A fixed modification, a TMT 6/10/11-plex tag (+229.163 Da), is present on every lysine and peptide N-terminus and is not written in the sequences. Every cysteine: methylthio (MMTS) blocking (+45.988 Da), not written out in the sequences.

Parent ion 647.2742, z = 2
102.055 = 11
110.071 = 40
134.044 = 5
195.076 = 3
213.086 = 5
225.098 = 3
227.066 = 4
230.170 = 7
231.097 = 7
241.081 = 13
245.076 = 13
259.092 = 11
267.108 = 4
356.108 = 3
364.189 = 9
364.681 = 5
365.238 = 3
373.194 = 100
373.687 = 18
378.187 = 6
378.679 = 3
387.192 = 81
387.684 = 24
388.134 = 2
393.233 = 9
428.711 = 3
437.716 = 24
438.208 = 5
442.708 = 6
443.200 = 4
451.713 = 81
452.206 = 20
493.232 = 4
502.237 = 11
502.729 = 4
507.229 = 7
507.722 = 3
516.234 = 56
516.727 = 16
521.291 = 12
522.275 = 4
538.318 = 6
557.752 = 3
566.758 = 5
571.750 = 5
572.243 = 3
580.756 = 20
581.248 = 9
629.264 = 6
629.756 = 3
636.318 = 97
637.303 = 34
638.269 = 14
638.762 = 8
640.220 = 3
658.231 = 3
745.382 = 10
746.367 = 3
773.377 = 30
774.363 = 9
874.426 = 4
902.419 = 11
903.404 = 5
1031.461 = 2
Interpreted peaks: 134.044 (y1), 658.231 (y5), 393.233 (b1), 521.291 (b2), 636.318 (b3), 773.377 (b4), 387.192 (b4(2+)), 902.419 (b5), 451.713 (b5(2+)), 1031.461 (b6), 516.234 (b6(2+)), 580.756 (b7(2+)), 245.076 (y2-18), 640.220 (y5-18), 378.187 (b4-18(2+)), 378.679 (b4-17(2+)), 442.708 (b5-18(2+)), 443.200 (b5-17(2+)), 507.229 (b6-18(2+)), 507.722 (b6-17(2+)), 571.750 (b7-18(2+)), 572.243 (b7-17(2+)), 365.238 (a1), 745.382 (a4), 874.426 (a5), 638.269 (precursor-18(2+)), 638.762 (precursor-17(2+)), 231.097 (int. EE-28), 241.081 (int. EE-18), 259.092 (int. EE), 267.108 (int. HE), 388.134 (int. EEE), 102.055 (imm. E), 110.071 (imm. H), 230.170 (tag ion)
ID: YQDHEEED
P(correct): 99%
Competing matches: none
Modified residues: only the fixed ones; Chemical formula: C51[13C]4H77N12[15N]O23; Calculated monoisotopic mass: 1292.5360 Da; Precursor mass error: -1.6 ppm; Intensity explained: 63%; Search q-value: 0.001; Specificity: one end was not made by the enzyme; Residues whose order the peaks leave open: none

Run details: Sampled organism(s): Mus musculus. The protease here was trypsin. Acquisition was done on Orbitrap Fusion Lumos.